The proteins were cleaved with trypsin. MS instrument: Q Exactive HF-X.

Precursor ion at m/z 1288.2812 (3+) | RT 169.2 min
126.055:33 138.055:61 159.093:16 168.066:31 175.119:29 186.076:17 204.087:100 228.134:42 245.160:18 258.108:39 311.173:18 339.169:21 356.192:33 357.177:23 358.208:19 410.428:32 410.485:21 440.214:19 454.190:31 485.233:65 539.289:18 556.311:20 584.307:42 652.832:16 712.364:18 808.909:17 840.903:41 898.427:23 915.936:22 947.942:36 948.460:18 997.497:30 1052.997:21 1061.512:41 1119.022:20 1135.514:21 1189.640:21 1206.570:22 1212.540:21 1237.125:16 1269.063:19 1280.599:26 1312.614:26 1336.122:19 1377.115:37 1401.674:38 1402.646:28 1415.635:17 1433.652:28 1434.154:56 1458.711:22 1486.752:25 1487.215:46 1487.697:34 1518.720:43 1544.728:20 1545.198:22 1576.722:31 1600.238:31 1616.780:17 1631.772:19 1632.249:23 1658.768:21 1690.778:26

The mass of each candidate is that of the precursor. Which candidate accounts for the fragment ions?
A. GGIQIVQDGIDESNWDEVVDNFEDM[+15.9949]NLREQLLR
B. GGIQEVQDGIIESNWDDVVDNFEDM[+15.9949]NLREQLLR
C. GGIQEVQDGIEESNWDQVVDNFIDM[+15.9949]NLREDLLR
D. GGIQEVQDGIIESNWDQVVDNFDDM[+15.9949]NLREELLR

Answer: D (GGIQEVQDGIIESNWDQVVDNFDDM[+15.9949]NLREELLR).

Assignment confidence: 0.99
Fragment annotation:
175.119 y1
1189.640 y9
652.832 y10^2
840.903 y13^2
898.427 y14^2
947.942 y15^2
1061.512 y17^2
1119.022 y18^2
1312.614 y21^2
1377.115 y22^2
1433.652 y23^2
1518.720 y25^2
228.134 b3
356.192 b4
485.233 b5
584.307 b6
712.364 b7
997.497 b10
1401.674 y11-18
1402.646 y11-17
808.909 y13-64^2
1052.997 y17-17^2
1280.599 y21-64^2
1631.772 y27-17^2
339.169 b4-17
1658.768 b29-17^2
556.311 a6
258.108 QE internal
357.177 QEV internal
159.093 imm W
1434.154 y23^2+i